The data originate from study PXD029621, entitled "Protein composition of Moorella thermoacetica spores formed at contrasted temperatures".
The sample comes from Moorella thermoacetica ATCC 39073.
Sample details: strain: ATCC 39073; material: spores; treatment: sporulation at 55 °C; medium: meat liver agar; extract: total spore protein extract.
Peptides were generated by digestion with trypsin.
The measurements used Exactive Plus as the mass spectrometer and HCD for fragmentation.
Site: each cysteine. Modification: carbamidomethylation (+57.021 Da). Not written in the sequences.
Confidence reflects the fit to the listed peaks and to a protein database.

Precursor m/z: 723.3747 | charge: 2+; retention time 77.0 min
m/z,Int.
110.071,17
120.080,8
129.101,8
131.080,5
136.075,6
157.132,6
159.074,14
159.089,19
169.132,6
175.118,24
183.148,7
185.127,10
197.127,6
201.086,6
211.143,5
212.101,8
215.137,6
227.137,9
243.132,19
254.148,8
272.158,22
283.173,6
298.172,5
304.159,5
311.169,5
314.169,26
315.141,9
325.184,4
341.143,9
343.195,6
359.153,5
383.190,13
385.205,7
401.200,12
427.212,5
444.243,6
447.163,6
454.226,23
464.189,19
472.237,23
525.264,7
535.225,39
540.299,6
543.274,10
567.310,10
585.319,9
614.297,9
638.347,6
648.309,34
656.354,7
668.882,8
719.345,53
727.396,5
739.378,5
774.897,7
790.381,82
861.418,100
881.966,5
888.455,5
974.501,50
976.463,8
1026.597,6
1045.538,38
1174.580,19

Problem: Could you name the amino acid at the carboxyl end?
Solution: R, that is, arginine.

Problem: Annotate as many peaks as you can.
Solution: 175.118 y1 +R, 304.159 y2 +E, 464.189 y3 +C, 535.225 y4 +A, 648.309 y5 +L, 719.345 y6 +A, 790.381 y7 +A, 861.418 y8 +A, 974.501 y9 +L, 1045.538 y10 +A, 1174.580 y11 +E, 159.074 b2 +SA, 272.158 b3 +L, 401.200 b4 +E, 472.237 b5 +A, 585.319 b6 +L, 656.354 b7 +A, 727.396 b8 +A, 447.163 y3-NH3, 254.148 b3-H2O, 383.190 b4-H2O, 454.226 b5-H2O, 567.310 b6-H2O, 638.347 b7-H2O, 131.080 a2, 444.243 a5, 157.132 int AL-CO, 185.127 int AL, 201.086 int EA, 215.137 int LE-CO, 243.132 int LE, 314.169 int ALE, 385.205 int ALEA

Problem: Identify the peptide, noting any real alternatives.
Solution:
1. SALEALAAALACER - 0.99

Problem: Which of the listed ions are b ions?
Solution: b2, b3, b4, b5, b6, b7 and b8.

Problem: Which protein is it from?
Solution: Transcriptional regulator, GntR family (Moth_0073, Q2RMC7), residues 93 to 106 (other genes whose proteins hold it: 1).

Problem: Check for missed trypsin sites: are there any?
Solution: No, none.